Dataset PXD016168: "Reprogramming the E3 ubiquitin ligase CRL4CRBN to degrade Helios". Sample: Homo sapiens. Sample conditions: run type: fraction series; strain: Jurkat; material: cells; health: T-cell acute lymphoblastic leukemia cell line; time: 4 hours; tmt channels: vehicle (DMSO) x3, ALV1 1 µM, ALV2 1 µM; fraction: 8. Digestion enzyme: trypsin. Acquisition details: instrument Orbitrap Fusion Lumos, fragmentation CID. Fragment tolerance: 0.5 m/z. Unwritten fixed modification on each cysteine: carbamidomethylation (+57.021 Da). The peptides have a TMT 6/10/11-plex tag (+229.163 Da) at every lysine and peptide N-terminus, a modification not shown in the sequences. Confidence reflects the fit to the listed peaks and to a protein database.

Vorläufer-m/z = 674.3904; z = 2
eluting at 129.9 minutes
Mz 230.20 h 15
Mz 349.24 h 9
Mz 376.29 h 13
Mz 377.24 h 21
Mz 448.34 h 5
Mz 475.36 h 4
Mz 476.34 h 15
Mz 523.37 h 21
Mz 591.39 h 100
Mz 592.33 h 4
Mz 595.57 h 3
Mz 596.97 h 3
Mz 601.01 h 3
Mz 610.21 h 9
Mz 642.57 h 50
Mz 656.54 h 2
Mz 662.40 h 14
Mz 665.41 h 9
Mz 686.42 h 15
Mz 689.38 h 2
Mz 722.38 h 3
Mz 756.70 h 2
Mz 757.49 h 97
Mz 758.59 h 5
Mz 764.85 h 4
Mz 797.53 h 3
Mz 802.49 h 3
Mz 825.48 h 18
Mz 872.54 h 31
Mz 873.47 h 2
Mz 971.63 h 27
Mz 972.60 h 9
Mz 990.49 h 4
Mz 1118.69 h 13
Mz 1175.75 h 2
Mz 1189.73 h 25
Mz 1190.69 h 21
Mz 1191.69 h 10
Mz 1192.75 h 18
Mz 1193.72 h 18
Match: FVDAYFK
P(correct): 99%
Mods: only the fixed ones; Chemical formula: C61[13C]8H100N10[15N]2O15; Calculated monoisotopic mass: 1346.7640 Da; Precursor error: +1.7 ppm; Backbone bonds with an ion: 6 of 6; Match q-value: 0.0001; Source protein: Acetyl-coenzyme A synthetase 2-like, mitochondrial (ACSS1, Q9NUB1); Location: 517-523; Protein's organism: Homo sapiens; Residues whose order the peaks leave open: none
Ions assigned:
ion	m/z
y1	376.29
y2	523.37
y3	686.42
y4	757.49
y5	872.54
y6	971.63
b1	377.24
b2	476.34
b3	591.39
b4	662.40
b5	825.48
a1	349.24
a2	448.34
a5	797.53
parent-18(2+)	665.41
b3 M+1	592.33
y4 M+1	758.59
y5 M+1	873.47